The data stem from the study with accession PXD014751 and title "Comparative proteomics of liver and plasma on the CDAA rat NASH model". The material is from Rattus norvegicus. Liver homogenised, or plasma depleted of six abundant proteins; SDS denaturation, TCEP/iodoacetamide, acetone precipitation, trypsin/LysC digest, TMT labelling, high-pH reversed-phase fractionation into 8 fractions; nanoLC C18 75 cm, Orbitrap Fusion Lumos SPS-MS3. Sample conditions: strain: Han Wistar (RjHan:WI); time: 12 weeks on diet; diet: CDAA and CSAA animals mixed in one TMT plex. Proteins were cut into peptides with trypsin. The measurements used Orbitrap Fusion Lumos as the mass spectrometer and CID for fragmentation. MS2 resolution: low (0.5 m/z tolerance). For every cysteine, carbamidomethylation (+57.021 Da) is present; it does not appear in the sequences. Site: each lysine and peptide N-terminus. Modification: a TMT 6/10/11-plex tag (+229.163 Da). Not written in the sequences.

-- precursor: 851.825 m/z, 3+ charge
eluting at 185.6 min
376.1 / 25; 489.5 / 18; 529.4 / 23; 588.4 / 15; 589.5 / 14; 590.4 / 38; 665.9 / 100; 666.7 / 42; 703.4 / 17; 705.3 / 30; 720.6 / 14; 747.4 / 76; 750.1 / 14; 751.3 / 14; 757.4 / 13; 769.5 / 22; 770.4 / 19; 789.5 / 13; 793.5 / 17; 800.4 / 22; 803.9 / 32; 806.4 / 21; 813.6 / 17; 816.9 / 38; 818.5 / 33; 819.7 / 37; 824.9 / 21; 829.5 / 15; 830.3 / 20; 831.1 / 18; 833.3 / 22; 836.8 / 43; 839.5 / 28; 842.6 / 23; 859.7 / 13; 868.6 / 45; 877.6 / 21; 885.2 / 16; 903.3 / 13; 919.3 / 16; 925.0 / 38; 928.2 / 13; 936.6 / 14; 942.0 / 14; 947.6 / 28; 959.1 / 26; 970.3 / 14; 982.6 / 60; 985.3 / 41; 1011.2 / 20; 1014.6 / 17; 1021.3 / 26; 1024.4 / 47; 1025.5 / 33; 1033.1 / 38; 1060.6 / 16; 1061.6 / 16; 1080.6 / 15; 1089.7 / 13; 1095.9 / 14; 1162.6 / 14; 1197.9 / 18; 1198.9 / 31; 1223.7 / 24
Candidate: VLKEEASDYLELDTIK [very high, 99%]
Modifications: only the fixed ones
Monoisotopic mass: 2552.4558 Da
Share of listed intensity explained: 41%
Backbone bonds with an ion: 10 of 15
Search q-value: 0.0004
Species: Rattus norvegicus
Observed mass: 2552.453 Da
Specificity: one end was not made by the enzyme
Order not shown by the fragments: V1-E4, A6-D8
Interpreted peaks: y1 376.1 | y2 489.5 | b5++ 529.4 | y3 590.4 | b8++ 665.9 | y4 705.3 | b9++ 747.4 | b10++ 803.9 | y12++ 813.6 | y5 818.5 | b11++ 868.6 | b12++ 925.0 | y6 947.6 | b13++ 982.6 | b14++ 1033.1 | y7 1060.6 | b15-H2O++ 1080.6 | b15++ 1089.7 | y8 1223.7